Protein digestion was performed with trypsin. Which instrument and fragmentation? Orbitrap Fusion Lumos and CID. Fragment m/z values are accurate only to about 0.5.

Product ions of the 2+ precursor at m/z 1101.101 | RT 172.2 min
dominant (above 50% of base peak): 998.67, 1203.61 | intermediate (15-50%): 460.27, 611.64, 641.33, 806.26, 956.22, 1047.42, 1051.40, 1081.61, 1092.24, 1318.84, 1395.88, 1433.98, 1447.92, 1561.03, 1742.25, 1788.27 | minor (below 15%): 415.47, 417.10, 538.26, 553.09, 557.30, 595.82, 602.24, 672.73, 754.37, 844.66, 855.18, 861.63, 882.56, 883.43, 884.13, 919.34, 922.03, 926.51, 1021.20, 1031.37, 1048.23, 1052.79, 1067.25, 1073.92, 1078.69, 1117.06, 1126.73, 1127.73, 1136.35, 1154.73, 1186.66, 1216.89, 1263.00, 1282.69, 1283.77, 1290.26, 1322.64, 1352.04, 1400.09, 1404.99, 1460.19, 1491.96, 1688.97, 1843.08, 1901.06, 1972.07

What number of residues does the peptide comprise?
Peptide length = 19 residues.

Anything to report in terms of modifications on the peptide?
Yes, record a TMT 6/10/11-plex tag on the N-terminus.

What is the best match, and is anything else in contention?
[TMT6plex]-AIVQLEDGVQISSGDTLAR
ID confidence: confident, 99%

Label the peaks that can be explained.
y4 (460.27), y8 (806.26), y9 (919.34), y10 (1047.42), y12 (1203.61), y12^2 (602.24), y13 (1318.84), y14 (1447.92), y15 (1561.03), y16 (1688.97), y17 (1788.27), y18 (1901.06), b4 (641.33), b5 (754.37), b6 (883.43), b7 (998.67), b9 (1154.73), b10 (1282.69), b11 (1395.88), b15 (1742.25), b16 (1843.08), y5-H2O (557.30), y12-NH3 (1186.66), a9 (1126.73), precursor-H2O^2 (1092.24), y10 13C (1048.23), b10 13C (1283.77)